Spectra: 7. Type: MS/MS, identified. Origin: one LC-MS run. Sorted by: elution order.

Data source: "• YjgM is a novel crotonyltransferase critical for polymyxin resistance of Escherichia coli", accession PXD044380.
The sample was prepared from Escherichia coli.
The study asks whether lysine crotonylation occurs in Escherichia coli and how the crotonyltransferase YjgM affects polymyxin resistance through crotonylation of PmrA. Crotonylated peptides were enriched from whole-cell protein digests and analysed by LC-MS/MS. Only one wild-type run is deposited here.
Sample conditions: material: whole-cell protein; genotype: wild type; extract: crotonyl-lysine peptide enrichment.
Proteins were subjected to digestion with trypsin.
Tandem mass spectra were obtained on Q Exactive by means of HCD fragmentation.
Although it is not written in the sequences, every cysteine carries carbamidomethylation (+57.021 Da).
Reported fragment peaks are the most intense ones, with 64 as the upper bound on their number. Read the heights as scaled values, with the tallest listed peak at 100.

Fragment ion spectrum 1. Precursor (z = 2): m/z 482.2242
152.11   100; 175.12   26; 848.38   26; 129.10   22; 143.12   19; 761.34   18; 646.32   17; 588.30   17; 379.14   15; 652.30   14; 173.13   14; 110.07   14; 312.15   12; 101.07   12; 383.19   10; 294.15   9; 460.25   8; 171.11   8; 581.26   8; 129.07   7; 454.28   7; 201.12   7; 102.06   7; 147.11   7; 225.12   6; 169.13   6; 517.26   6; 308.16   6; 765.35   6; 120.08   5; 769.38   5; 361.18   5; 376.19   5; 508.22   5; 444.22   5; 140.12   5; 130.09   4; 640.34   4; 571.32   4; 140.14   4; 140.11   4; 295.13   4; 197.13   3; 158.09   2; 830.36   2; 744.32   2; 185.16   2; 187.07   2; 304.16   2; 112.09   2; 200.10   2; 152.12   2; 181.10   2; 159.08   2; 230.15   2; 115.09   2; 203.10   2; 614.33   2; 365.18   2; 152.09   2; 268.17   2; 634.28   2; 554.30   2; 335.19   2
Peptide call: DK[+68.0262]ATGEM[+15.9949]K (90%)
Mods: crotonylation on K2 and oxidation on M7
Peak annotations:
152.11   100 "unassigned"; 175.12   26 "unassigned"; 848.38   26 "unassigned"; 129.10   22 "y1-H2O"; 143.12   19 "unassigned"; 761.34   18 "unassigned"; 646.32   17 "unassigned"; 588.30   17 "y6-CH4SO"; 379.14   15 "unassigned"; 652.30   14 "y6"; 173.13   14 "unassigned"; 110.07   14 "unassigned"; 312.15   12 "b2"; 101.07   12 "unassigned"; 383.19   10 "b3"; 294.15   9 "y2"; 460.25   8 "unassigned"; 171.11   8 "unassigned"; 581.26   8 "y5"; 129.07   7 "unassigned"; 454.28   7 "unassigned"; 201.12   7 "unassigned"; 102.06   7 "E immonium"; 147.11   7 "y1"; 225.12   6 "unassigned"; 169.13   6 "unassigned"; 517.26   6 "y5-CH4SO"; 308.16   6 "unassigned"; 765.35   6 "unassigned"; 120.08   5 "unassigned"; 769.38   5 "unassigned"; 361.18   5 "unassigned"; 376.19   5 "unassigned"; 508.22   5 "unassigned"; 444.22   5 "unassigned"; 140.12   5 "unassigned"; 130.09   4 "y1-NH3"; 640.34   4 "unassigned"; 571.32   4 "unassigned"; 140.14   4 "unassigned"; 140.11   4 "unassigned"; 295.13   4 "b2-NH3"; 197.13   3 "unassigned"; 158.09   2 "unassigned"; 830.36   2 "unassigned"; 744.32   2 "unassigned"; 185.16   2 "unassigned"; 187.07   2 "unassigned"; 304.16   2 "unassigned"; 112.09   2 "unassigned"; 200.10   2 "unassigned"; 152.12   2 "unassigned"; 181.10   2 "unassigned"; 159.08   2 "unassigned"; 230.15   2 "y2-CH4SO"; 115.09   2 "unassigned"; 203.10   2 "unassigned"; 614.33   2 "unassigned"; 365.18   2 "b3-H2O"; 152.09   2 "unassigned"; 268.17   2 "unassigned"; 634.28   2 "y6-H2O"; 554.30   2 "unassigned"; 335.19   2 "unassigned"

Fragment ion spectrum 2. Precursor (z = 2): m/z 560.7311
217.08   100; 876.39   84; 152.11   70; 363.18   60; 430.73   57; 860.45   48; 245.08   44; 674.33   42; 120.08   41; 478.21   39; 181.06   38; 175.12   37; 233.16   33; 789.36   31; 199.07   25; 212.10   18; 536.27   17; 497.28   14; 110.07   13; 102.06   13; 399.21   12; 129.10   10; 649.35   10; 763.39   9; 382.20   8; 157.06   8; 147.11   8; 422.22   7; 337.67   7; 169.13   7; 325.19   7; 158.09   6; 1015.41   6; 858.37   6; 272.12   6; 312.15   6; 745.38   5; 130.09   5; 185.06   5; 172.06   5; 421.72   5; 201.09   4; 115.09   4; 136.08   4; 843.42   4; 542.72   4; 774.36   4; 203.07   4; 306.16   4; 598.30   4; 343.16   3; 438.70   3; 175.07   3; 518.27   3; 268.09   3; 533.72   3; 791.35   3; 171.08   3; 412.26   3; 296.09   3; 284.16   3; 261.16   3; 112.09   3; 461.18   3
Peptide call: DESDK[+68.0262]DGMR (99%)
Mods: crotonylation on K5
Peak annotations:
217.08   100 "a2"; 876.39   84 "y7"; 152.11   70 "unassigned"; 363.18   60 "y3"; 430.73   57 "unassigned"; 860.45   48 "unassigned"; 245.08   44 "b2"; 674.33   42 "y5"; 120.08   41 "unassigned"; 478.21   39 "y4"; 181.06   38 "unassigned"; 175.12   37 "y1"; 233.16   33 "unassigned"; 789.36   31 "y6"; 199.07   25 "unassigned"; 212.10   18 "unassigned"; 536.27   17 "unassigned"; 497.28   14 "unassigned"; 110.07   13 "unassigned"; 102.06   13 "E immonium"; 399.21   12 "unassigned"; 129.10   10 "unassigned"; 649.35   10 "unassigned"; 763.39   9 "unassigned"; 382.20   8 "unassigned"; 157.06   8 "unassigned"; 147.11   8 "unassigned"; 422.22   7 "unassigned"; 337.67   7 "y5 2+"; 169.13   7 "unassigned"; 325.19   7 "unassigned"; 158.09   6 "y1-NH3"; 1015.41   6 "unassigned"; 858.37   6 "y7-H2O"; 272.12   6 "unassigned"; 312.15   6 "unassigned"; 745.38   5 "unassigned"; 130.09   5 "unassigned"; 185.06   5 "int. SD-H2O"; 172.06   5 "unassigned"; 421.72   5 "unassigned"; 201.09   4 "unassigned"; 115.09   4 "unassigned"; 136.08   4 "unassigned"; 843.42   4 "unassigned"; 542.72   4 "unassigned"; 774.36   4 "unassigned"; 203.07   4 "int. SD"; 306.16   4 "y2"; 598.30   4 "unassigned"; 343.16   3 "unassigned"; 438.70   3 "y7 2+"; 175.07   3 "int. SD-CO"; 518.27   3 "unassigned"; 268.09   3 "unassigned"; 533.72   3 "unassigned"; 791.35   3 "unassigned"; 171.08   3 "unassigned"; 412.26   3 "unassigned"; 296.09   3 "unassigned"; 284.16   3 "unassigned"; 261.16   3 "unassigned"; 112.09   3 "R-NH3 immonium"; 461.18   3 "y4-NH3"

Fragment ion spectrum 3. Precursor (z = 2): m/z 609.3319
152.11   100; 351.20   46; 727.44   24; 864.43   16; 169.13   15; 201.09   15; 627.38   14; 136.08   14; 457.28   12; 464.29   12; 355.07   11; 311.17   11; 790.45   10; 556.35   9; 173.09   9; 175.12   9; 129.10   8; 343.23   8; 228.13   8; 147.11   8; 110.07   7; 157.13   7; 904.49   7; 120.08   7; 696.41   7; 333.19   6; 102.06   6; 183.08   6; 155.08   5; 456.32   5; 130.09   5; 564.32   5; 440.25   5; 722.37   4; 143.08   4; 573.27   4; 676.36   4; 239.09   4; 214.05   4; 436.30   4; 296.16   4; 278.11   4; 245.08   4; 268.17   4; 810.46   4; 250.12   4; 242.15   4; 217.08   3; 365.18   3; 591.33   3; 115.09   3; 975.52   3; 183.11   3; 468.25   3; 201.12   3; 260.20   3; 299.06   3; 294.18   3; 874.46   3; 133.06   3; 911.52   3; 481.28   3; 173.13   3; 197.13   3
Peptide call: EALNYAVNK[+68.0262]K (99%)
Mods: crotonylation on K9
Peak annotations:
152.11   100 "unassigned"; 351.20   46 "unassigned"; 727.44   24 "unassigned"; 864.43   16 "unassigned"; 169.13   15 "unassigned"; 201.09   15 "b2"; 627.38   14 "y5"; 136.08   14 "Y immonium"; 457.28   12 "y3"; 464.29   12 "unassigned"; 355.07   11 "unassigned"; 311.17   11 "unassigned"; 790.45   10 "y6"; 556.35   9 "y4"; 173.09   9 "a2"; 175.12   9 "unassigned"; 129.10   8 "y1-H2O"; 343.23   8 "y2"; 228.13   8 "unassigned"; 147.11   8 "y1"; 110.07   7 "unassigned"; 157.13   7 "unassigned"; 904.49   7 "y7"; 120.08   7 "unassigned"; 696.41   7 "unassigned"; 333.19   6 "unassigned"; 102.06   6 "a1"; 183.08   6 "b2-H2O"; 155.08   5 "unassigned"; 456.32   5 "unassigned"; 130.09   5 "y1-NH3"; 564.32   5 "unassigned"; 440.25   5 "y3-NH3"; 722.37   4 "unassigned"; 143.08   4 "unassigned"; 573.27   4 "b5-H2O"; 676.36   4 "unassigned"; 239.09   4 "unassigned"; 214.05   4 "unassigned"; 436.30   4 "unassigned"; 296.16   4 "b3-H2O"; 278.11   4 "unassigned"; 245.08   4 "unassigned"; 268.17   4 "unassigned"; 810.46   4 "unassigned"; 250.12   4 "unassigned"; 242.15   4 "unassigned"; 217.08   3 "unassigned"; 365.18   3 "unassigned"; 591.33   3 "unassigned"; 115.09   3 "unassigned"; 975.52   3 "unassigned"; 183.11   3 "unassigned"; 468.25   3 "unassigned"; 201.12   3 "unassigned"; 260.20   3 "unassigned"; 299.06   3 "unassigned"; 294.18   3 "unassigned"; 874.46   3 "unassigned"; 133.06   3 "unassigned"; 911.52   3 "unassigned"; 481.28   3 "int. AVNK[+68.0262]"; 173.13   3 "unassigned"; 197.13   3 "unassigned"

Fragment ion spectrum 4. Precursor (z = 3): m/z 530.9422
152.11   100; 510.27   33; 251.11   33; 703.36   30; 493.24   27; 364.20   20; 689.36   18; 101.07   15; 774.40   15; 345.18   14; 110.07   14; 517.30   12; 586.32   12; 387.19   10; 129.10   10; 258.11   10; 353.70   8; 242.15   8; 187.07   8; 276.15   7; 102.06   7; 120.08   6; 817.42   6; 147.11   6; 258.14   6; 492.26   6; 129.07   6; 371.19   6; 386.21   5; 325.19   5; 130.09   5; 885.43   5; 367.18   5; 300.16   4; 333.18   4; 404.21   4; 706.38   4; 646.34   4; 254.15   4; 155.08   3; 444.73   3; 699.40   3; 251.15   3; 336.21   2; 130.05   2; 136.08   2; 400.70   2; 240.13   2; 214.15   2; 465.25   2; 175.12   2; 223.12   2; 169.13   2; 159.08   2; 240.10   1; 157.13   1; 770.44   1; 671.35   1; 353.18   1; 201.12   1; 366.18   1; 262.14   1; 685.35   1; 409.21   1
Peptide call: [+42.0106]-AHIEK[+68.0262]QAGELQEK (99%)
Mods: acetylation on the N-terminus and crotonylation on K5
Peak annotations:
152.11   100 "unassigned"; 510.27   33 "unassigned"; 251.11   33 "b2"; 703.36   30 "y6"; 493.24   27 "b4"; 364.20   20 "b3"; 689.36   18 "b5"; 101.07   15 "Q immonium"; 774.40   15 "y7"; 345.18   14 "b5 2+"; 110.07   14 "H immonium"; 517.30   12 "y4"; 586.32   12 "unassigned"; 387.19   10 "y3-NH3"; 129.10   10 "y1-H2O"; 258.11   10 "int. QE"; 353.70   8 "unassigned"; 242.15   8 "int. LQ"; 187.07   8 "int. GE"; 276.15   7 "y2"; 102.06   7 "E immonium"; 120.08   6 "unassigned"; 817.42   6 "b6"; 147.11   6 "y1"; 258.14   6 "y2-H2O"; 492.26   6 "unassigned"; 129.07   6 "int. AG"; 371.19   6 "int. ELQ"; 386.21   5 "y3-H2O"; 325.19   5 "int. K[+68.0262]Q"; 130.09   5 "y1-NH3"; 885.43   5 "y8-NH3"; 367.18   5 "unassigned"; 300.16   4 "int. GEL"; 333.18   4 "unassigned"; 404.21   4 "y3"; 706.38   4 "unassigned"; 646.34   4 "y5"; 254.15   4 "unassigned"; 155.08   3 "unassigned"; 444.73   3 "b7 2+"; 699.40   3 "unassigned"; 251.15   3 "int. HI"; 336.21   2 "unassigned"; 130.05   2 "unassigned"; 136.08   2 "unassigned"; 400.70   2 "b6-NH3 2+"; 240.13   2 "unassigned"; 214.15   2 "int. LQ-CO"; 465.25   2 "a4"; 175.12   2 "unassigned"; 223.12   2 "a2"; 169.13   2 "unassigned"; 159.08   2 "int. GE-CO"; 240.10   1 "int. QE-H2O"; 157.13   1 "unassigned"; 770.44   1 "unassigned"; 671.35   1 "b5-H2O"; 353.18   1 "int. ELQ-H2O"; 201.12   1 "unassigned"; 366.18   1 "unassigned"; 262.14   1 "unassigned"; 685.35   1 "y6-H2O"; 409.21   1 "b6 2+"

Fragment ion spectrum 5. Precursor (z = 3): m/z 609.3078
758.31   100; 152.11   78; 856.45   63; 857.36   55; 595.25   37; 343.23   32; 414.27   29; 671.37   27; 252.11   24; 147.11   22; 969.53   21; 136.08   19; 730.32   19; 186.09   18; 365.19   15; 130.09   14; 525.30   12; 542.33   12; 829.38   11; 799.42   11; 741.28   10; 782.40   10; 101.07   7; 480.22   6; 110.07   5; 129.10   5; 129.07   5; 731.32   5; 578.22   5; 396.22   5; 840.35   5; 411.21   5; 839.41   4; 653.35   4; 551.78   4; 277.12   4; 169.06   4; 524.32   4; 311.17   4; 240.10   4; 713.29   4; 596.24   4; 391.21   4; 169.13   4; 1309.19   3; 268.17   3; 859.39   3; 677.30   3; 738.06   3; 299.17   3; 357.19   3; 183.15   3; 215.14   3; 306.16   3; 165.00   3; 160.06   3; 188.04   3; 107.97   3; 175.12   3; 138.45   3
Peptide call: NHLDDYVIGQEQAK[+68.0262]K (99%)
Mods: crotonylation on K14
Peak annotations:
758.31   100 "b6"; 152.11   78 "unassigned"; 856.45   63 "y7"; 857.36   55 "unassigned"; 595.25   37 "b5"; 343.23   32 "y2"; 414.27   29 "y3"; 671.37   27 "y5"; 252.11   24 "b2"; 147.11   22 "y1"; 969.53   21 "y8"; 136.08   19 "Y immonium"; 730.32   19 "unassigned"; 186.09   18 "int. GQ"; 365.19   15 "b3"; 130.09   14 "y1-NH3"; 525.30   12 "y4-NH3"; 542.33   12 "y4"; 829.38   11 "unassigned"; 799.42   11 "unassigned"; 741.28   10 "b6-NH3"; 782.40   10 "y6-NH3"; 101.07   7 "Q immonium"; 480.22   6 "b4"; 110.07   5 "H immonium"; 129.10   5 "y1-H2O"; 129.07   5 "unassigned"; 731.32   5 "unassigned"; 578.22   5 "b5-NH3"; 396.22   5 "int. QAK[+68.0262]"; 840.35   5 "b7-NH3"; 411.21   5 "unassigned"; 839.41   4 "unassigned"; 653.35   4 "y5-H2O"; 551.78   4 "unassigned"; 277.12   4 "unassigned"; 169.06   4 "unassigned"; 524.32   4 "y4-H2O"; 311.17   4 "unassigned"; 240.10   4 "unassigned"; 713.29   4 "unassigned"; 596.24   4 "unassigned"; 391.21   4 "y6-H2O 2+"; 169.13   4 "unassigned"; 1309.19   3 "unassigned"; 268.17   3 "int. AK[+68.0262]"; 859.39   3 "unassigned"; 677.30   3 "unassigned"; 738.06   3 "unassigned"; 299.17   3 "int. IGQ"; 357.19   3 "unassigned"; 183.15   3 "unassigned"; 215.14   3 "unassigned"; 306.16   3 "unassigned"; 165.00   3 "unassigned"; 160.06   3 "unassigned"; 188.04   3 "unassigned"; 107.97   3 "unassigned"; 175.12   3 "unassigned"; 138.45   3 "unassigned"

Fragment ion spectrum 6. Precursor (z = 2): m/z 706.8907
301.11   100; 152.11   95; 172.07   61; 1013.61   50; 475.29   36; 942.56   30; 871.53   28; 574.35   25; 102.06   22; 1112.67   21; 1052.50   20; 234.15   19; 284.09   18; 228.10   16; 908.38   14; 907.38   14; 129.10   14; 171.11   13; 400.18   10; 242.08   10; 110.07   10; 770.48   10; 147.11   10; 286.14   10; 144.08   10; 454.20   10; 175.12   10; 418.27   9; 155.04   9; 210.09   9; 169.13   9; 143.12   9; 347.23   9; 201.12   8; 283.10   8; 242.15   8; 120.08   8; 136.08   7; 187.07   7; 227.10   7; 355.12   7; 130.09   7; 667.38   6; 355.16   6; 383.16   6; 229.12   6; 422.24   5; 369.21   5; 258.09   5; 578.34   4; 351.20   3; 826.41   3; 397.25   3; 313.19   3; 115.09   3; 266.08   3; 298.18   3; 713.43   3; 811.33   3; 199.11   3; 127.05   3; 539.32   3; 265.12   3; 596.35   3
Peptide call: NGEVAATK[+68.0262]VGALSK (99%)
Mods: crotonylation on K8
Peak annotations:
301.11   100 "b3"; 152.11   95 "unassigned"; 172.07   61 "b2"; 1013.61   50 "y10"; 475.29   36 "y5"; 942.56   30 "y9"; 871.53   28 "y8"; 574.35   25 "y6"; 102.06   22 "E immonium"; 1112.67   21 "y11"; 1052.50   20 "unassigned"; 234.15   19 "y2"; 284.09   18 "b3-NH3"; 228.10   16 "unassigned"; 908.38   14 "unassigned"; 907.38   14 "unassigned"; 129.10   14 "y1-H2O"; 171.11   13 "int. VA"; 400.18   10 "b4"; 242.08   10 "unassigned"; 110.07   10 "unassigned"; 770.48   10 "y7"; 147.11   10 "y1"; 286.14   10 "int. GEV"; 144.08   10 "a2"; 454.20   10 "b5-NH3"; 175.12   10 "unassigned"; 418.27   9 "y4"; 155.04   9 "b2-NH3"; 210.09   9 "unassigned"; 169.13   9 "unassigned"; 143.12   9 "int. VA-CO"; 347.23   9 "y3"; 201.12   8 "int. LS"; 283.10   8 "b3-H2O"; 242.15   8 "int. VAA"; 120.08   8 "unassigned"; 136.08   7 "unassigned"; 187.07   7 "int. GE"; 227.10   7 "unassigned"; 355.12   7 "unassigned"; 130.09   7 "y1-NH3"; 667.38   6 "unassigned"; 355.16   6 "unassigned"; 383.16   6 "b4-NH3"; 229.12   6 "int. EV"; 422.24   5 "unassigned"; 369.21   5 "int. ATK[+68.0262]"; 258.09   5 "unassigned"; 578.34   4 "unassigned"; 351.20   3 "int. ATK[+68.0262]-H2O"; 826.41   3 "unassigned"; 397.25   3 "int. TK[+68.0262]V"; 313.19   3 "unassigned"; 115.09   3 "unassigned"; 266.08   3 "unassigned"; 298.18   3 "int. TK[+68.0262]"; 713.43   3 "unassigned"; 811.33   3 "unassigned"; 199.11   3 "unassigned"; 127.05   3 "unassigned"; 539.32   3 "unassigned"; 265.12   3 "unassigned"; 596.35   3 "unassigned"

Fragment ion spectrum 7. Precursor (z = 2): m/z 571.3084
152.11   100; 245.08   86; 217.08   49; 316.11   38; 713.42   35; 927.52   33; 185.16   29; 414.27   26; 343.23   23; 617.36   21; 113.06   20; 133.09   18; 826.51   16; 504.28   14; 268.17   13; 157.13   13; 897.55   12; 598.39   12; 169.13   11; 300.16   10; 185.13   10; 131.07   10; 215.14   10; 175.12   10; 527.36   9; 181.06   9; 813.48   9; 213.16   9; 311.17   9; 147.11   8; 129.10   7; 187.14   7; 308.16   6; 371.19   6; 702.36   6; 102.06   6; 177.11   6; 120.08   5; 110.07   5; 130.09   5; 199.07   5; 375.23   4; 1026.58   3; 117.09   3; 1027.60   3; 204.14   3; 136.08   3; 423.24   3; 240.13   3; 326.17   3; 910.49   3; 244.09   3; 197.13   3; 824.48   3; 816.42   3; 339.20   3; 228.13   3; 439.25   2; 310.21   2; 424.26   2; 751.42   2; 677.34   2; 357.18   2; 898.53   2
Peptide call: DEALDAIAK[+68.0262]K (99%)
Mods: crotonylation on K9
Peak annotations:
152.11   100 "unassigned"; 245.08   86 "b2"; 217.08   49 "a2"; 316.11   38 "b3"; 713.42   35 "y6"; 927.52   33 "unassigned"; 185.16   29 "unassigned"; 414.27   26 "y3"; 343.23   23 "y2"; 617.36   21 "unassigned"; 113.06   20 "unassigned"; 133.09   18 "unassigned"; 826.51   16 "y7"; 504.28   14 "unassigned"; 268.17   13 "int. AK[+68.0262]"; 157.13   13 "int. AL-CO"; 897.55   12 "y8"; 598.39   12 "y5"; 169.13   11 "unassigned"; 300.16   10 "int. ALD"; 185.13   10 "int. AL"; 131.07   10 "unassigned"; 215.14   10 "unassigned"; 175.12   10 "unassigned"; 527.36   9 "y4"; 181.06   9 "unassigned"; 813.48   9 "unassigned"; 213.16   9 "unassigned"; 311.17   9 "unassigned"; 147.11   8 "y1"; 129.10   7 "y1-H2O"; 187.14   7 "unassigned"; 308.16   6 "unassigned"; 371.19   6 "int. ALDA"; 702.36   6 "unassigned"; 102.06   6 "E immonium"; 177.11   6 "unassigned"; 120.08   5 "unassigned"; 110.07   5 "unassigned"; 130.09   5 "y1-NH3"; 199.07   5 "unassigned"; 375.23   4 "unassigned"; 1026.58   3 "y9"; 117.09   3 "unassigned"; 1027.60   3 "unassigned"; 204.14   3 "unassigned"; 136.08   3 "unassigned"; 423.24   3 "unassigned"; 240.13   3 "unassigned"; 326.17   3 "unassigned"; 910.49   3 "unassigned"; 244.09   3 "unassigned"; 197.13   3 "unassigned"; 824.48   3 "unassigned"; 816.42   3 "unassigned"; 339.20   3 "unassigned"; 228.13   3 "unassigned"; 439.25   2 "unassigned"; 310.21   2 "unassigned"; 424.26   2 "unassigned"; 751.42   2 "unassigned"; 677.34   2 "unassigned"; 357.18   2 "unassigned"; 898.53   2 "unassigned"